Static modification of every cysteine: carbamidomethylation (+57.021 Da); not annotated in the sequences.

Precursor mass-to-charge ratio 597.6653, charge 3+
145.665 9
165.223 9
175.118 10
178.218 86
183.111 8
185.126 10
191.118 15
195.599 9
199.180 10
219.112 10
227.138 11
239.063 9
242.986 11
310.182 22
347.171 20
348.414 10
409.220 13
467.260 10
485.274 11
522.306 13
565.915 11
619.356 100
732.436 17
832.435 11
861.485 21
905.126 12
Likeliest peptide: FAQVLEK[+114.0429]ELPLYAR
Probability: 0.99
Modifications: a diglycine remnant of ubiquitin on K7
Molecular formula: C83H131N21O23
Calculated monoisotopic mass: 1789.9727 Da
Explained intensity: 55%
Bond coverage: 8 of 13
From protein: Long-chain fatty acid transport protein 4 (SLC27A4, Q6P1M0)
Species: Homo sapiens
Observed mass: 1789.974 Da
Residues whose order the peaks leave open: F1-A2, V4-K7, Y12-A13
Marked peaks:
175.118	y1+
409.220	y3+
522.306	y4+
619.356	y5+
310.182	y5++
732.436	y6+
861.485	y7+
219.112	b2+
347.171	b3+
191.118	a2+
467.260	LEK[+114.0429]-H2O internal
485.274	LEK[+114.0429] internal

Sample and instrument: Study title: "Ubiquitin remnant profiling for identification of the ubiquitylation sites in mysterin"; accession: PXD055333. The sample material stems from Homo sapiens. Conditions of this sample: strain: HEK293T; material: cells; genotype: mysterin RING finger and ATPase mutant (H4014N/K2426A/K2775A) overexpression; extract: K-ε-GG ubiquitin remnant peptide enrichment. Protein digestion was performed with trypsin. The peptide ions were fragmented by HCD; the mass spectrometer was Orbitrap Fusion Lumos.